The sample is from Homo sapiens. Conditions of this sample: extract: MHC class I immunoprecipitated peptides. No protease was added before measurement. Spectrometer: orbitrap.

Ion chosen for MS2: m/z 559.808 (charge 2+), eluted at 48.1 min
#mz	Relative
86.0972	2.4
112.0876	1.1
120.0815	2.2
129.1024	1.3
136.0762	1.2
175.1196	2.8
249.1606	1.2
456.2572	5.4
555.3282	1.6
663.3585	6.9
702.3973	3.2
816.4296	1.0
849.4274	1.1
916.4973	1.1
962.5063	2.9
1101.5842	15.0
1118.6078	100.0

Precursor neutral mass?
1117.601 Da, the result of (m/z minus 1.00728) times 2.

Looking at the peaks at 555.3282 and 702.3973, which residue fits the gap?
Here the gap is 147.0691, a match for phenylalanine (F) with its residue mass of 147.0684.

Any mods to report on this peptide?
No modification to report.

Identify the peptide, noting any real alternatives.
1. RLADVFNQR (0.99)

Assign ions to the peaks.
1118.6078 is p, 663.3585 is y5, 456.2572 is b4, 702.3973 is b6, 962.5063 is y8, 175.1196 is y1, 86.0972 is imm. L/I, 120.0815 is imm. F, 555.3282 is b5, 849.4274 is y7, 112.0876 is imm. R-NH3, 816.4296 is b7

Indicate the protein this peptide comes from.
Polyribonucleotide 5'-hydroxyl-kinase Clp1 (CLP1, Q92989), residues 206 to 214.

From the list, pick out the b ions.
b4, b5, b6 and b7.

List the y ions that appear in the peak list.
y1, y5, y7 and y8.

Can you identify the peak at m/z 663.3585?
For m/z 663.3585, the assignment is y5: the last 5 residues (VFNQR), charge 1+.